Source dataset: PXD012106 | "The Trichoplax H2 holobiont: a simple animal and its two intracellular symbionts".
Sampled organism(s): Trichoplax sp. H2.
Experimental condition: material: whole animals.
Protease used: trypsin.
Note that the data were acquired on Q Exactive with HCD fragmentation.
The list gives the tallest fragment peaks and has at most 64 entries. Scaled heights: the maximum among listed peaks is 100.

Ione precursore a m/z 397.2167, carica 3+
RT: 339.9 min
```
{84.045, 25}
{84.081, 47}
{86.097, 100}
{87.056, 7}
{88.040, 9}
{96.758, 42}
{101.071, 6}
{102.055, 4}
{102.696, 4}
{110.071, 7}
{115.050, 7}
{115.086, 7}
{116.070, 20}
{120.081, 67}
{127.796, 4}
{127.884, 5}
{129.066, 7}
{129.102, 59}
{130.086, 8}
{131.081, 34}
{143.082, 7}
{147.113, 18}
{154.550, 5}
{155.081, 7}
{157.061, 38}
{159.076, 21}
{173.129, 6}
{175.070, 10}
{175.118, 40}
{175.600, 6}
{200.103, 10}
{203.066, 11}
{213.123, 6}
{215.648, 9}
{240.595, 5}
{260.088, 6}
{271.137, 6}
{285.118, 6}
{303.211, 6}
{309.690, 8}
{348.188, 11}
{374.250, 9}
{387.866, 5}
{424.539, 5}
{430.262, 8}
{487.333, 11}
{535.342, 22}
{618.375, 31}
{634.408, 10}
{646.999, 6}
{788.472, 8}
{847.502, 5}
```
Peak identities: 175.118 y1, 303.211 y2, 374.250 y3, 487.333 y4, 618.375 y5, 309.690 y5++, 788.472 y7, 430.262 y8++, 203.066 b2, 260.088 b3, 175.070 a2, 200.103 internal GAA, 271.137 internal GAAA, 84.081 imm(K-NH3), 86.097 imm(L/I), 88.040 imm(D)
Leading candidate: SDGAAAVMLAKR
Probability correct: 0.99
PTMs: none
Elemental formula: C49H88N16O16S
Monoisotopic mass: 1188.6285 Da
Bond coverage: 9 of 11
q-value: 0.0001
Observed mass: 1188.628 Da